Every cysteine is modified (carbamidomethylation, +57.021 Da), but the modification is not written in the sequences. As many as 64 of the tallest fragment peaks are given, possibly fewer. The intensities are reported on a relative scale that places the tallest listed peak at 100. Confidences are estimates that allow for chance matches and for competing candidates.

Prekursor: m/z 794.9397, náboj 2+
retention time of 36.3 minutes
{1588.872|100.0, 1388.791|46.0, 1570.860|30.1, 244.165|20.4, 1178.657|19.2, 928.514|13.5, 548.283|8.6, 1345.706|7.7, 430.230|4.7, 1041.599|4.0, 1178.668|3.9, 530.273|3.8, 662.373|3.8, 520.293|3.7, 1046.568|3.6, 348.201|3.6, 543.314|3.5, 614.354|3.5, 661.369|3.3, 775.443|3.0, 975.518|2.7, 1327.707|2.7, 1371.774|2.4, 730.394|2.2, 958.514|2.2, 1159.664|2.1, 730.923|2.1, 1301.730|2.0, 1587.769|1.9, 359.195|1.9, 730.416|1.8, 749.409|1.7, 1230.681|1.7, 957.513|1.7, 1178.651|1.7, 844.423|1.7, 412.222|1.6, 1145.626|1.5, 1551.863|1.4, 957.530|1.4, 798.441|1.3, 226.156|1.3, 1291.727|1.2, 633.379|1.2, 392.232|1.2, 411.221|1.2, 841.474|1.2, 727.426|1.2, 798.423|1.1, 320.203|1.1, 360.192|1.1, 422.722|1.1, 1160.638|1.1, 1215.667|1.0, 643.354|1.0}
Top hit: EAPIHLSNLAIADPK
Assignment confidence: very high, 99%
Mods: none
Chemical formula: C71H117N19O22
Protein match: Large ribosomal subunit protein uL24 (rplX, Q57CR9)
Organism: Brucella abortus
Measured neutral mass: 1587.865 Da
Residues the ladder does not order: P14-K15
Assigned peaks: [(1588.87, "precursor"), (1388.79, "y13"), (244.17, "y2"), (928.51, "y9"), (548.28, "b5"), (1345.71, "b13"), (430.23, "y4"), (1041.60, "y10"), (530.27, "b5-H2O"), (1046.57, "b10"), (348.20, "PIH internal"), (543.31, "y5"), (614.35, "y6"), (661.37, "b6"), (975.52, "b9"), (1327.71, "b13-H2O"), (1371.77, "y13-NH3"), (730.39, "b7-H2O"), (958.51, "b9-NH3"), (1159.66, "b11"), (730.92, "y14²⁺ M+1"), (359.20, "y3"), (730.42, "y14²⁺"), (1230.68, "b12"), (957.51, "b9-H2O"), (1178.65, "y11"), (844.42, "b8-H2O"), (412.22, "y4-H2O"), (226.16, "y2-H2O"), (1291.73, "y12"), (411.22, "b4"), (841.47, "y8"), (727.43, "y7"), (422.72, "b8-H2O²⁺"), (1160.64, "y11-H2O"), (643.35, "b6-H2O")]

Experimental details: Sample species: Brucella abortus. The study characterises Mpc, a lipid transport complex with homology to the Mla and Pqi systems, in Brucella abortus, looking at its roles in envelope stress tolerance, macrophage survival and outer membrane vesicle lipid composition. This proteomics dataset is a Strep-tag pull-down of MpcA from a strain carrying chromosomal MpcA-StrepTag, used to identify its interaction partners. Sample conditions: material: cell lysate; extract: Strep-tag affinity pull-down of MpcA (MagStrep XT beads). The protease here was trypsin. MS used: timsTOF Pro.